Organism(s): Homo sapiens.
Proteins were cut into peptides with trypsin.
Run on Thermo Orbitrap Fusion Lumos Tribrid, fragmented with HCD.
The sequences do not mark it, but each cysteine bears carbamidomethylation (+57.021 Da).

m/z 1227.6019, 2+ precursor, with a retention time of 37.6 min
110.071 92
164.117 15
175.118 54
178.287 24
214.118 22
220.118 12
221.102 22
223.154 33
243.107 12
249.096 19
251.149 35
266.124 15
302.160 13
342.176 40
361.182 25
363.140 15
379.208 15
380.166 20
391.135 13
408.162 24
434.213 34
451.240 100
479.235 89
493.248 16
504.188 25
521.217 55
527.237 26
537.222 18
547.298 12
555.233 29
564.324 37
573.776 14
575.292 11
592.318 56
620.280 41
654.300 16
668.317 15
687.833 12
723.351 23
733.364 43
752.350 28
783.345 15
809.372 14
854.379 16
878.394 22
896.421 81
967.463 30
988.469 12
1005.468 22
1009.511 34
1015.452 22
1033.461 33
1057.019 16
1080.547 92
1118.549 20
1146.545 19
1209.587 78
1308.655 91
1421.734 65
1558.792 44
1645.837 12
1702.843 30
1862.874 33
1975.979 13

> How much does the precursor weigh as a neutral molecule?
2453.189 Da, where the mass equals 2 times (m/z − 1.00728).

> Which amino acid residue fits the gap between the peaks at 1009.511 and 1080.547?
Here the gap is 71.036, a match for alanine (A) with its residue mass of 71.037.

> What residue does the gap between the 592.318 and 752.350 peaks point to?
The spacing of 160.032 matches cysteine (C) with carbamidomethylation, whose residue mass is 160.031.

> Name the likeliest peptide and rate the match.
1. VNQHLCGSHLVEALYLVCGER (99%)

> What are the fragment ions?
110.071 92 Imm-H
164.117 15 unassigned
175.118 54 y1+
178.287 24 unassigned
214.118 22 b2+
220.118 12 unassigned
221.102 22 unassigned
223.154 33 internal-HL-CO
243.107 12 internal-NQ
249.096 19 unassigned
251.149 35 internal-HL
266.124 15 internal-QH
302.160 13 unassigned
342.176 40 b3+
361.182 25 y3+
363.140 15 unassigned
379.208 15 internal-QHL
380.166 20 internal-NQH
391.135 13 unassigned
408.162 24 unassigned
434.213 34 unassigned
451.240 100 a4+
479.235 89 b4+
493.248 16 internal-NQHL
504.188 25 y4-NH3+
521.217 55 y4+
527.237 26 unassigned
537.222 18 unassigned
547.298 12 unassigned
555.233 29 unassigned
564.324 37 a5+
573.776 14 b10++
575.292 11 b5-NH3+
592.318 56 b5+
620.280 41 y5+
654.300 16 unassigned
668.317 15 unassigned
687.833 12 b12++
723.351 23 b13++
733.364 43 y6+
752.350 28 b6+
783.345 15 unassigned
809.372 14 b7+
854.379 16 unassigned
878.394 22 b8-H2O+
896.421 81 unassigned
967.463 30 unassigned
988.469 12 unassigned
1005.468 22 a9+
1009.511 34 y8+
1015.452 22 b9-H2O+
1033.461 33 b9+
1057.019 16 y18++
1080.547 92 y9+
1118.549 20 a10+
1146.545 19 b10+
1209.587 78 y10+
1308.655 91 y11+
1421.734 65 y12+
1558.792 44 b14+
1645.837 12 y14+
1702.843 30 y15+
1862.874 33 y16+
1975.979 13 y17+

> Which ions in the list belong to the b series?
b2, b3, b4, b5, b6, b7, b9, b10, b12, b13 and b14.

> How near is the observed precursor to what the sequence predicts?
The error is -2.1 ppm relative to the theoretical m/z of 1227.6045.

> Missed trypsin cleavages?
No, none.

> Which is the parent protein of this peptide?
Insulin, isoform 2 (INS-IGF2, F8WCM5), residues 26 to 46; number of other genes with the same peptide: 1.